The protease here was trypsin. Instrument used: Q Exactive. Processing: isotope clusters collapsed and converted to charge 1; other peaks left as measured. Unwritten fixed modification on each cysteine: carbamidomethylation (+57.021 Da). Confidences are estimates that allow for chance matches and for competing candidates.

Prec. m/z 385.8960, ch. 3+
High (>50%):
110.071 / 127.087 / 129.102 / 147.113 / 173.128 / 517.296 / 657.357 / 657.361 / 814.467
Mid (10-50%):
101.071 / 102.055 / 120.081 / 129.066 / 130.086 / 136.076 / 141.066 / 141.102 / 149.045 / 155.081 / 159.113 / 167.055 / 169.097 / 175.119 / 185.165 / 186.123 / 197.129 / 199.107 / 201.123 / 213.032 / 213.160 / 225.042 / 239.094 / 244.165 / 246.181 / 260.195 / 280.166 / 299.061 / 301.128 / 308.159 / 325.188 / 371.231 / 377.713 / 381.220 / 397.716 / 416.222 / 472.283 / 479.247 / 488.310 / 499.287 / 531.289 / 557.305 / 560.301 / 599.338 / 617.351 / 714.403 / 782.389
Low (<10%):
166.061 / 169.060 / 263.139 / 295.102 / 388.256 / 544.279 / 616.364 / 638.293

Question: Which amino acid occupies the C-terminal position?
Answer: Lysine, K.

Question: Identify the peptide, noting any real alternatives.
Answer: NVKPTVEQLK
Probability correct: 99%

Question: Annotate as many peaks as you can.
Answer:
129.102	y1-H2O
147.113	y1
517.296	y4
814.467	y7
130.086	y1-NH3
499.287	y4-H2O
186.123	a2
102.055	Imm-E
260.195	y2
325.188	b3-NH3
101.071	Imm-Q
599.338	y5-NH3
371.231	y3-NH3
616.364	y5
388.256	y3

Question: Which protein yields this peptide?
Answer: Fibrinogen beta chain (fgb, Q6NYE1), residues 117 to 126.

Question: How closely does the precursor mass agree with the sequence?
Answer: The m/z should be 385.8959 in theory, so the error is +0.2 ppm.

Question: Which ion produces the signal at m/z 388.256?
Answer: Identity of m/z 388.256: y3 - the last 3 residues (QLK), charge 1+.

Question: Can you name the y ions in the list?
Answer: y1, y2, y3, y4, y5 and y7.